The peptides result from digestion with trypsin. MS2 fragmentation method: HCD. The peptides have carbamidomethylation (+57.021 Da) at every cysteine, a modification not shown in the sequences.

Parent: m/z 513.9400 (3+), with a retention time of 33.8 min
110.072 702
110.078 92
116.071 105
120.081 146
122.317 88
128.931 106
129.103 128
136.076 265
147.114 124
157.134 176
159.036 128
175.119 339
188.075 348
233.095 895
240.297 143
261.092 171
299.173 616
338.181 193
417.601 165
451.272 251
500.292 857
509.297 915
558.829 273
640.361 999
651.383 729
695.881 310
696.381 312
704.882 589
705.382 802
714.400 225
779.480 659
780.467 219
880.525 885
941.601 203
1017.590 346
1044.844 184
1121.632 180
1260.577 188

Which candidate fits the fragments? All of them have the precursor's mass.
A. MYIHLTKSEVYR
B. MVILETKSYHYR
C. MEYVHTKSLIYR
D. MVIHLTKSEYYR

Answer: C (MEYVHTKSLIYR).

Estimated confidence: near certain, 99%
Annotated peaks: 175.12 y1+ +R, 338.18 y2+ +Y, 451.27 y3+ +I, 651.38 y5+ +SL, 779.48 y6+ +K, 880.53 y7+ +T, 1017.59 y8+ +H, 509.30 y8++, 558.83 y9++ +V, 640.36 y10++ +Y, 704.88 y11++ +E, 261.09 b2+ +ME, 500.29 y8-H2O++, 695.88 y11-H2O++, 696.38 y11-NH3++, 233.10 a2+, 110.07 imm(H), 136.08 imm(Y), 705.38 y11++ M+1